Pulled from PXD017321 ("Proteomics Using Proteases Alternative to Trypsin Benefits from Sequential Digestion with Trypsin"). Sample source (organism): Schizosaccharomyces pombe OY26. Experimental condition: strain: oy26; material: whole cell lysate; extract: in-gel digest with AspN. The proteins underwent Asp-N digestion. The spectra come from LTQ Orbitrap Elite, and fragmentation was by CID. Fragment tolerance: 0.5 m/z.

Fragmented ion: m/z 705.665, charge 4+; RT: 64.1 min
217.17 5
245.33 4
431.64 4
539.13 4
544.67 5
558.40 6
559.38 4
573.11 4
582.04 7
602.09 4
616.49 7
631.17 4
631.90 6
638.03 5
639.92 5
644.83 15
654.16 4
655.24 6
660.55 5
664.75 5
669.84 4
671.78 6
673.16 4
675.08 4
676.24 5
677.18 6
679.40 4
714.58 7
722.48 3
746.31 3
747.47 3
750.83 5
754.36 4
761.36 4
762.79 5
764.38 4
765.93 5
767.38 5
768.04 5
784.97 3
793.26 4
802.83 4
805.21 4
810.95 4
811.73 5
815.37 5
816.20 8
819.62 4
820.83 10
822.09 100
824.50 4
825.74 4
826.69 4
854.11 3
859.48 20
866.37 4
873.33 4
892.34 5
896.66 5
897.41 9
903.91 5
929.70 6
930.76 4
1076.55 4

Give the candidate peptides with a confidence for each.
MLIPKENRKAIHQALFSQGVLVAKK 0.99

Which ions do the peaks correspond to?
558.40 y5, 714.58 y7, 929.70 y9, 859.48 y23^3+, 245.33 b2, 816.20 b14^2+, 217.17 a2